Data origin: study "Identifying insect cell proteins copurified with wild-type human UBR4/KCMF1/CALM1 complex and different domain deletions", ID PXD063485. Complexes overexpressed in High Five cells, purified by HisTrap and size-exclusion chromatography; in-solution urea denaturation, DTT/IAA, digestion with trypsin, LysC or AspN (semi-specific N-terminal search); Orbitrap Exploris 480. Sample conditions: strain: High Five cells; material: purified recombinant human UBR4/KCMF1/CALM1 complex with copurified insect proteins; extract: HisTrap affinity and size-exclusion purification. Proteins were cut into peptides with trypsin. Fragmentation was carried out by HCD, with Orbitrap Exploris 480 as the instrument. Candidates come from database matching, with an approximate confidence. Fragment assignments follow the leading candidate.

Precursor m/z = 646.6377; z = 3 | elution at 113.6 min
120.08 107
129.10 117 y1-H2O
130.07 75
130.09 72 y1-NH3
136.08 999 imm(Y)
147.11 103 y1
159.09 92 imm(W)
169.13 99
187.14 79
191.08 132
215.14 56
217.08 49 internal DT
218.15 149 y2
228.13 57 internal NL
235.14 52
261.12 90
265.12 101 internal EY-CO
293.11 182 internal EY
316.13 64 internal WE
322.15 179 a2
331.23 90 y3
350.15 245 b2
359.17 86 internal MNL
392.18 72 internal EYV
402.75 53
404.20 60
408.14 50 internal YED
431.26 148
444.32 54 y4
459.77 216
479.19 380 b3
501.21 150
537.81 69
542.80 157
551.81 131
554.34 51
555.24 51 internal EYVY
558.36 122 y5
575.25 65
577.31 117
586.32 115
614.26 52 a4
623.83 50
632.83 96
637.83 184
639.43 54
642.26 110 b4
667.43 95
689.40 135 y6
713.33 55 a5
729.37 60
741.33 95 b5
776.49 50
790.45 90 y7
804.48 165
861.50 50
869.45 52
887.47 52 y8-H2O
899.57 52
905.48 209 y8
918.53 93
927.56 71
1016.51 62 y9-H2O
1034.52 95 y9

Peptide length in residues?
15 residues long.

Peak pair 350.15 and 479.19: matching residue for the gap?
The observed gap, 129.04, agrees with the residue mass of glutamate (E), 129.04.

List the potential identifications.
* YWEYVYEDTMNLIAK - 99%

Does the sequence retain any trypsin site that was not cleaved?
No missed sites.